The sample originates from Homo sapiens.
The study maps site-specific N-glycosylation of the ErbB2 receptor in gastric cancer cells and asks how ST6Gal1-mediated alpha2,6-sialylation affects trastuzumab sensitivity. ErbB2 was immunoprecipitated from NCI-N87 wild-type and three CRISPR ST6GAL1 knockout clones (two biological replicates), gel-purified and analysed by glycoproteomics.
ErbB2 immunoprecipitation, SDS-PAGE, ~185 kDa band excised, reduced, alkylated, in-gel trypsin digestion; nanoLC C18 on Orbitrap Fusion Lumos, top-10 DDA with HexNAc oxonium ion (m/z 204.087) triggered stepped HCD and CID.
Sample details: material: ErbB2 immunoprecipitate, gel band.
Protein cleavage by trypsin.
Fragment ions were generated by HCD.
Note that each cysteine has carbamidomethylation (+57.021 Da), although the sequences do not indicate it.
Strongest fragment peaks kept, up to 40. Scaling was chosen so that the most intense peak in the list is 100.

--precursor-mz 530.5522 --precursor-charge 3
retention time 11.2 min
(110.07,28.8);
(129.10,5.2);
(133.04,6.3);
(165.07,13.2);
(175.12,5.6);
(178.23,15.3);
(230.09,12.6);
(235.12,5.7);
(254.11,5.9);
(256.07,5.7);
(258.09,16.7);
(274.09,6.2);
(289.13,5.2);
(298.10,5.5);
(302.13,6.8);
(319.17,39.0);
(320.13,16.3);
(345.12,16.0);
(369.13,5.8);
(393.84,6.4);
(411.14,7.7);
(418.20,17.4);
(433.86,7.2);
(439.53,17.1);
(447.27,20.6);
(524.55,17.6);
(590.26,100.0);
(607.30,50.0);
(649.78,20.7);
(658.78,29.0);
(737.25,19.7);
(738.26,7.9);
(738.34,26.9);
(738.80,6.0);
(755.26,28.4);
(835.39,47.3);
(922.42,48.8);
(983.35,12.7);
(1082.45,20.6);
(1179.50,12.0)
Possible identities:
* [+42.0106]-ACHPCSPMCKGSR, 90%
Calculated monoisotopic mass: 1588.6367 Da
Error: -1.2 ppm
From protein: Receptor tyrosine-protein kinase erbB-2 (ERBB2, P04626)
Location: 191-203
Organism: Homo sapiens
Precursor neutral mass: 1588.635 Da
Order not fixed by the main ion series: G11-S12
Fragment assignments: 110.07 [imm H] | 133.04 [imm C(cam)] | 175.12 [y1] | 230.09 [internal PC-CO] | 235.12 [internal HP] | 256.07 [b2-H2O] | 258.09 [internal PC] | 274.09 [b2] | 289.13 [internal CK] | 298.10 [internal CH] | 319.17 [y3] | 345.12 [internal PCS] | 369.13 [b6-H2O^2] | 393.84 [y10^3] | 411.14 [b3] | 418.20 [y7^2] | 439.53 [y11^3] | 447.27 [y4] | 524.55 [p-H2O^3] | 590.26 [y10^2] | 607.30 [y5] | 649.78 [y11-H2O^2] | 658.78 [y11^2] | 737.25 [b6-H2O] | 738.34 [y6] | 738.80 [y12^2] | 755.26 [b6] | 835.39 [y7] | 922.42 [y8] | 983.35 [b8] | 1082.45 [y9] | 1179.50 [y10]